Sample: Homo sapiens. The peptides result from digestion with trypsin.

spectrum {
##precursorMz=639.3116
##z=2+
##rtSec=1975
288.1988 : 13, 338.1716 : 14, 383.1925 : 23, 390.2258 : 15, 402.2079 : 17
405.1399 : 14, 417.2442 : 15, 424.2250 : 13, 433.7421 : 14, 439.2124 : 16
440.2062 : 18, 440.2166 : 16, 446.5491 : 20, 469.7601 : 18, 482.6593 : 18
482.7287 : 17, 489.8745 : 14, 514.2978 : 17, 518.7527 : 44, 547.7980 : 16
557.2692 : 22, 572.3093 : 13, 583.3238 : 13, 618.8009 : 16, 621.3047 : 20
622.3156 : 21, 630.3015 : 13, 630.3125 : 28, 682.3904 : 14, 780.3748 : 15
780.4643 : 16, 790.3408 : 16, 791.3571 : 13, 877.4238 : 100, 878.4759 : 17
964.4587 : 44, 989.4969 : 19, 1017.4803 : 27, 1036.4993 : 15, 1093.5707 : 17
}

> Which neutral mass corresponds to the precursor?
The m/z less the proton mass (1.00728), all multiplied by 2, is 1276.609 Da.

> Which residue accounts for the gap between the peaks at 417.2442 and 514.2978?
Gap 97.0536: proline (P), residue mass 97.0528.

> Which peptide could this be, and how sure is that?
  ELASPVS[+79.9663]PELR: 0.99

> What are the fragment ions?
877.4238 is y7 | 964.4587 is y8 | 1017.4803 is y9-H2O | 383.1925 is b4-H2O | 514.2978 is y4 | 482.7287 is y8(2+) | 439.2124 is y7(2+) | 780.3748 is y6 | 417.2442 is y3 | 390.2258 is y7-H3PO4(2+) | 682.3904 is y6-H3PO4 | 433.7421 is y8-H3PO4(2+) | 583.3238 is y5-H3PO4 | 630.3015 is precursor-H2O(2+) | 288.1988 is y2

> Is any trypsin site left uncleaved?
None present.